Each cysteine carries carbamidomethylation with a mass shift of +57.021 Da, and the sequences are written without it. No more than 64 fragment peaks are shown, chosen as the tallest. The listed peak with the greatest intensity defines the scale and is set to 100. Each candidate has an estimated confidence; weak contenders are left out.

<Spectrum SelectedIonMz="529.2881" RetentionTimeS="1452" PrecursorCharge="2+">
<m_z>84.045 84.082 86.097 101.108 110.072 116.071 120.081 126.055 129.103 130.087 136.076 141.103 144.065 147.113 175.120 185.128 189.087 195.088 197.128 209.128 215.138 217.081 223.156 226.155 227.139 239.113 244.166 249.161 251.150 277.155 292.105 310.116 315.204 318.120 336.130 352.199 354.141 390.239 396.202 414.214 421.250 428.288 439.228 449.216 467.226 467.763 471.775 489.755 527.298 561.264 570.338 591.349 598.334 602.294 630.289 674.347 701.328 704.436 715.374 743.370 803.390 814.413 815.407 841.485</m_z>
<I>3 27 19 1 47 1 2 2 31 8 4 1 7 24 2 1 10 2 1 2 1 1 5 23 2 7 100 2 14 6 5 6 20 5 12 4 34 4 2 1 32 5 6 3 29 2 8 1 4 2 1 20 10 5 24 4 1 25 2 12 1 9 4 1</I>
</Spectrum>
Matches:
1. DTHLYIAPK - high, 99%
Monoisotopic mass: 1056.5604 Da
Precursor error: +1.2 ppm
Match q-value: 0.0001
Protein match: RQC P-site tRNA stabilizing factor (rqcP, O25966)
Protein positions: 73-81
Residues the ladder does not order: none
What each peak is: K-NH3 immonium = 84.082, L/I immonium = 86.097, K immonium = 101.108, H immonium = 110.072, y1-H2O = 129.103, y1-NH3 = 130.087, Y immonium = 136.076, y1 = 147.113, int(IA) = 185.128, a2 = 189.087, b2 = 217.081, int(HL-CO) = 223.156, y2-H2O = 226.155, y2-NH3 = 227.139, int(TH) = 239.113, y2 = 244.166, int(LY-CO) = 249.161, int(HL) = 251.150, int(LY) = 277.155, y3 = 315.204, b3-H2O = 336.130, int(THL) = 352.199, b3 = 354.141, int(LYI) = 390.239, int(HLY) = 414.214, y7^2 = 421.250, y4 = 428.288, a4 = 439.228, b4-H2O = 449.216, b4 = 467.226, y8^2 = 471.775, int(HLYI) = 527.298, y5 = 591.349, a5 = 602.294, b5 = 630.289, y6 = 704.436, a6 = 715.374, b6 = 743.370, b7 = 814.413, y7 = 841.485

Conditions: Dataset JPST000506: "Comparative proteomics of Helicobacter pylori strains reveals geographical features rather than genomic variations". The sample: organism: Helicobacter pylori. Protein digestion was performed with trypsin.